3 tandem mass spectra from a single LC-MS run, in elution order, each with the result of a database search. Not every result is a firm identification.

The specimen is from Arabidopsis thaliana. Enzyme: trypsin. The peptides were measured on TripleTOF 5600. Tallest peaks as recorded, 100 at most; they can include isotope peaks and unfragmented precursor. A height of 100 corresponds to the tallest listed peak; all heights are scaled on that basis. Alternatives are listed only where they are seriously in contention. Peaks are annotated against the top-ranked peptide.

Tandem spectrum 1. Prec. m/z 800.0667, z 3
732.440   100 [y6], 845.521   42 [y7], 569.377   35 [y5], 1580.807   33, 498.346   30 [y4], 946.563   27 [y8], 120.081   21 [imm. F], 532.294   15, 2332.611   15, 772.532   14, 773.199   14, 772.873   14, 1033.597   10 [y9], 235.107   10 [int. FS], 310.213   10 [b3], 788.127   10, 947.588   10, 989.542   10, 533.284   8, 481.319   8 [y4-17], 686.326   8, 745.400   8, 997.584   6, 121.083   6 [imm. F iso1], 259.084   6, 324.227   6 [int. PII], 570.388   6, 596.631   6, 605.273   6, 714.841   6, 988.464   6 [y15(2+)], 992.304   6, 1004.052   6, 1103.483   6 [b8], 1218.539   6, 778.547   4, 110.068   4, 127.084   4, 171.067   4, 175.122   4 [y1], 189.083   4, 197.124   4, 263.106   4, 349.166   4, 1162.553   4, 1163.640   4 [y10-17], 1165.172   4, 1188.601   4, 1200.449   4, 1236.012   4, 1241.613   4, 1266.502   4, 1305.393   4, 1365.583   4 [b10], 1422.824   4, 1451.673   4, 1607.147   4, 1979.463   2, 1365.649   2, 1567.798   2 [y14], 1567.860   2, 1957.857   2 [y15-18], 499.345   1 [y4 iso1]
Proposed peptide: VPIIC(+305.07)TGNDFSTLYAPLIR
ID confidence: 85%

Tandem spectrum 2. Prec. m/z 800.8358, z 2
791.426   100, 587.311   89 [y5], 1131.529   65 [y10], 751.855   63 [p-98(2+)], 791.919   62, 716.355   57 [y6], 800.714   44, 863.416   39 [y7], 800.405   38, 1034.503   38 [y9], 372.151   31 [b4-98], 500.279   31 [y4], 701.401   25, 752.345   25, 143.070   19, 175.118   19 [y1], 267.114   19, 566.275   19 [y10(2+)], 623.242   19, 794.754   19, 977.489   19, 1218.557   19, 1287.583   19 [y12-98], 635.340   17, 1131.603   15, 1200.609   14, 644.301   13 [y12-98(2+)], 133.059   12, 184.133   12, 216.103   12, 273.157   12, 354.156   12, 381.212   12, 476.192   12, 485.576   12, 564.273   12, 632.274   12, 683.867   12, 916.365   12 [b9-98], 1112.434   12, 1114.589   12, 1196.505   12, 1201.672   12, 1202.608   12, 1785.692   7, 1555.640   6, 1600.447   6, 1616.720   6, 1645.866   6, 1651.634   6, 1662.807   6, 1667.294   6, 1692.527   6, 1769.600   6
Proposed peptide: TNSS(+79.97)PGNFESPLDR
ID confidence: 50%
Next best: TNS(+79.97)SPGNFESPLDR (45%)
Localization is not certain.

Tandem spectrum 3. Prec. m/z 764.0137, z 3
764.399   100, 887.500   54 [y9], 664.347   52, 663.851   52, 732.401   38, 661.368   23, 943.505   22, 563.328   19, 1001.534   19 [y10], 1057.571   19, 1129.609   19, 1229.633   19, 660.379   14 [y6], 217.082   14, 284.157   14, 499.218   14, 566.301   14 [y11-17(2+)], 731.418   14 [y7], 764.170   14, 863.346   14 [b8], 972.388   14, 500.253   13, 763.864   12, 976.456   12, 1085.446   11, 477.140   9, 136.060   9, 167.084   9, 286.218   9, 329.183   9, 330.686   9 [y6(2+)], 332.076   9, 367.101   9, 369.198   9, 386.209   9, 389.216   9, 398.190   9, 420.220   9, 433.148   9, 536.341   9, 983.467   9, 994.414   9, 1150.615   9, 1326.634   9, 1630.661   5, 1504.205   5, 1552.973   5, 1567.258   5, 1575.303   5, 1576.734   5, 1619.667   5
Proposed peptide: DM(+15.99)STVQNAT(+79.97)PFNGVAPSTTVR at M+1
ID confidence: 60%
Next best: DM(+15.99)S(+79.97)TVQNATPFNGVAPSTTVR at M+1 (5%)
Localization is not certain.